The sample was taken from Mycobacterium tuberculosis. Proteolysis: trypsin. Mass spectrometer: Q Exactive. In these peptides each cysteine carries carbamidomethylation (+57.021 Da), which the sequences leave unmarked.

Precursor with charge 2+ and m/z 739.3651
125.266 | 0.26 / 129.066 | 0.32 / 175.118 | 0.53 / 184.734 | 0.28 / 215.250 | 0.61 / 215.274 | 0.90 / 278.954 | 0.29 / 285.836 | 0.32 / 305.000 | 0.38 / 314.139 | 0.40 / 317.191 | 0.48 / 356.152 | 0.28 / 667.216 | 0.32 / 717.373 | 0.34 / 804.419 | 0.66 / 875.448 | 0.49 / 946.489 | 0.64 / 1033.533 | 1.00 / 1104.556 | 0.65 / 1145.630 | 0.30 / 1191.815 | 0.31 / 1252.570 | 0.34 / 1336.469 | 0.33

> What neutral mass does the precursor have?
1476.716 Da = 2 × (m/z − 1.00728).

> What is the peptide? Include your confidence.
{"GASSAASAASATIDAAR": "99%"}

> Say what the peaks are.
129.066  b2
175.118  y1
317.191  y3
356.152  b5-H2O
804.419  y8
875.448  y9
946.489  y10
1033.533  y11
1104.556  y12

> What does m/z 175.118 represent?
For m/z 175.118, the assignment is y1: the last residue (R), charge 1+.

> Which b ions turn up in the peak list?
b2.

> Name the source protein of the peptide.
Malate dehydrogenase (mdh, P9WK13), residues 236 to 252.

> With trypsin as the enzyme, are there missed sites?
The peptide contains none.